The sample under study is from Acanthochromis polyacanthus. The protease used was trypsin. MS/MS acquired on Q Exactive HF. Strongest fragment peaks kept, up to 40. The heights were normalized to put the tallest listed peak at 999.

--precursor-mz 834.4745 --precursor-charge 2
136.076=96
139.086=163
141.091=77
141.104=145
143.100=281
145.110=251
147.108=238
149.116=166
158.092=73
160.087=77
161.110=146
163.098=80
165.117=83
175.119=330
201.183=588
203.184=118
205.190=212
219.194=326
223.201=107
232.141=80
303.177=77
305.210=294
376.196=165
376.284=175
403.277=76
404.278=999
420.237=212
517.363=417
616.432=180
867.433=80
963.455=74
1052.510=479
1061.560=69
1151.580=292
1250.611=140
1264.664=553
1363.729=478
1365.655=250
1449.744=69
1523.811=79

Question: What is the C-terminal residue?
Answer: Arginine (R)

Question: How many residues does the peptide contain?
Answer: 13 amino acid residues.

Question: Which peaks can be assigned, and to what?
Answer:
- 136.076: imm(Y)
- 158.092: y1-17
- 175.119: y1
- 232.141: y2
- 303.177: y3
- 305.210: tag ion
- 376.284: a1
- 404.278: b1
- 517.363: b2
- 616.432: b3
- 867.433: y8
- 1052.510: y10
- 1151.580: y11
- 1264.664: y12

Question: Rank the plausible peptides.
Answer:
1. (itraq8)-VLVGQSNSYIAGR - 99%

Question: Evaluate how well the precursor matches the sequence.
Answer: Referenced to the computed m/z of 834.4727, the error is +2.1 ppm.

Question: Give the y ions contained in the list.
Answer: y1, y2, y3, y8, y10, y11 and y12.

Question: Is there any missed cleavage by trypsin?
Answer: No missed cleavages.

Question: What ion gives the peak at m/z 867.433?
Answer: At m/z 867.433: y8, corresponding to the last 8 residues (SNSYIAGR), charge 1+.